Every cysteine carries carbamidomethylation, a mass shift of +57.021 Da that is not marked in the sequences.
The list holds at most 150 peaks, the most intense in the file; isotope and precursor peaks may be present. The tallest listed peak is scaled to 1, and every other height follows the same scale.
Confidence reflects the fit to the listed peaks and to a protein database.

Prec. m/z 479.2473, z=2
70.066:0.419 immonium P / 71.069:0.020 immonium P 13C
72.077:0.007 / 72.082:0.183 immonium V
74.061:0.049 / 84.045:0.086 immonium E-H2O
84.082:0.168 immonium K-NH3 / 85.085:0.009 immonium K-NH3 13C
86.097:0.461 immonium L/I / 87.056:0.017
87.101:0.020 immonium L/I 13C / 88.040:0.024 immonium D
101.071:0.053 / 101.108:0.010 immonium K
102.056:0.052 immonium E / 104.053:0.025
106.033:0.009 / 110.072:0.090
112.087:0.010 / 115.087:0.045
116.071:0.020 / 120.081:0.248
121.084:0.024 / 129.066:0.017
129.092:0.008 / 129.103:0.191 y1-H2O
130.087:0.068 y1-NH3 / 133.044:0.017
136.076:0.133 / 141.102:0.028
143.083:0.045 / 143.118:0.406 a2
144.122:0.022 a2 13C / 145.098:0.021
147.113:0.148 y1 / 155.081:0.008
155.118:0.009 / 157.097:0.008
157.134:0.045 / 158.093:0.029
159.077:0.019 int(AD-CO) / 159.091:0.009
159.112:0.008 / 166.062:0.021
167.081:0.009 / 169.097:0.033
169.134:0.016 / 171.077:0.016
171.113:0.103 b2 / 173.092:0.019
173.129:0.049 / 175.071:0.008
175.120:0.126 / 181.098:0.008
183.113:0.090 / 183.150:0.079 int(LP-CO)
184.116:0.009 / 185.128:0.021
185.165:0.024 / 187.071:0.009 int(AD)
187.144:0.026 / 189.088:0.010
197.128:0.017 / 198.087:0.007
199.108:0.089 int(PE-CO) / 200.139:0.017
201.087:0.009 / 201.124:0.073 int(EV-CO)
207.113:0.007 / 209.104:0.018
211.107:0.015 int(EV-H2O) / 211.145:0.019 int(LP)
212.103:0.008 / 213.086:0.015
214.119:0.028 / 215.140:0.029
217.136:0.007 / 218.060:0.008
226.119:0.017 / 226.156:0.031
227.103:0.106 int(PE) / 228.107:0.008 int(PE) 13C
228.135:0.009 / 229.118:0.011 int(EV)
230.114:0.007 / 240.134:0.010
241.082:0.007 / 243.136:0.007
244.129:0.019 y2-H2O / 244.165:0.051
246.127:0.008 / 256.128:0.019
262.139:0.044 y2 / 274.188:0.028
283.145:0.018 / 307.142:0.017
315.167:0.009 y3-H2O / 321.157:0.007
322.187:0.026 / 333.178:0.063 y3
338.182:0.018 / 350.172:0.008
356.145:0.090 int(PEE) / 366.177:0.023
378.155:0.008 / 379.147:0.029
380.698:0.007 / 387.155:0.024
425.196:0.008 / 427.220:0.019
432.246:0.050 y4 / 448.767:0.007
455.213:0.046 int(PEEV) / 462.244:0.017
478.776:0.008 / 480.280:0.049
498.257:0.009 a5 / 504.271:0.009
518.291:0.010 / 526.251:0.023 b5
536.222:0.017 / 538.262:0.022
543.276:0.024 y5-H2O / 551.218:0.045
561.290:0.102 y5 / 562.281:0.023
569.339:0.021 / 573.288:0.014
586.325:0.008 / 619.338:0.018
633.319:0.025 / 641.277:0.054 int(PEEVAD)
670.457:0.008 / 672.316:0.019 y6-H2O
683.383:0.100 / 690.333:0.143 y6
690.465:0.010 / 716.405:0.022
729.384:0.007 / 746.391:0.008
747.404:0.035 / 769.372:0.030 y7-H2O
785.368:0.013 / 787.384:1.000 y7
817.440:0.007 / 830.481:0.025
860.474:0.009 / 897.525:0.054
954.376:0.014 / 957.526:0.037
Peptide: GLPEEVADK 99%
Modified residues: none | Theoretical neutral mass: 956.4815 Da | Precursor error: -1.5 ppm | Intensity explained: 63% | Cleavages seen: 7 of 8 | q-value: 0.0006 | Protein match: Histidine--tRNA ligase, mitochondrial (SMACR_05873, A0A8S8ZJA7) | Protein positions: 280-288 | Measured neutral mass: 956.480 Da | Stretches of unproven order: G1-L2

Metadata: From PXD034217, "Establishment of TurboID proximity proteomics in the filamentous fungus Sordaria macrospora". In terms of species, the sample is from Sordaria macrospora. Recorded for this sample: material: mycelium; medium: Sordaria Westergaard's medium with 50 nM biotin and 40 mg/L arginine; time: 4 days growth; treatment: biotin boost 10 µM, 30 min; extract: biotin affinity purification (Strep-Tactin). Digest: trypsin. Acquired on Q Exactive HF. The software merged each recognised isotope cluster into one peak at charge 1.